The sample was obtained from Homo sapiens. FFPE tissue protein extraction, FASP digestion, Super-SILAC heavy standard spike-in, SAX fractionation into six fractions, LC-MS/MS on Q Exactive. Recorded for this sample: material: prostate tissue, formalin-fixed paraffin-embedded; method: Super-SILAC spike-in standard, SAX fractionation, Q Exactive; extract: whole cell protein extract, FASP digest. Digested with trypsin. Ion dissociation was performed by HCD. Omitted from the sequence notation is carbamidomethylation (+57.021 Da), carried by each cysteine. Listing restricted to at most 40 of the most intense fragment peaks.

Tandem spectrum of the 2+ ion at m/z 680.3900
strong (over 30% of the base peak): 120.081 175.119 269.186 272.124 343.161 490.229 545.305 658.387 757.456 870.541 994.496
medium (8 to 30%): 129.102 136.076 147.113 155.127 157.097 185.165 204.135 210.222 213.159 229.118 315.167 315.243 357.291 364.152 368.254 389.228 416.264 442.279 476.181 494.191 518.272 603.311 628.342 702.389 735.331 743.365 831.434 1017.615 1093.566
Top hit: [+43.0058]-LDAFLVLEQLR
Confidence: 0.90
Formula: C62H102N16O18
Precursor error: +7.1 ppm
Share of listed intensity explained: 61%
From protein: Myosin-11 (MYH11, P35749)
Location: 690-700
Organism: Homo sapiens
Neutral mass: 1358.765 Da
Order taken from the database: Q9-L10
Fragment assignments:
m/z 120.08: F immonium
m/z 129.10: a1
m/z 157.10: b1
m/z 175.12: y1
m/z 185.17: int. LV-CO
m/z 213.16: int. LV
m/z 272.12: b2
m/z 315.17: a3
m/z 343.16: b3
m/z 416.26: y3
m/z 490.23: b4
m/z 545.31: y4
m/z 603.31: b5
m/z 658.39: y5
m/z 702.39: b6
m/z 757.46: y6
m/z 870.54: y7
m/z 1017.62: y8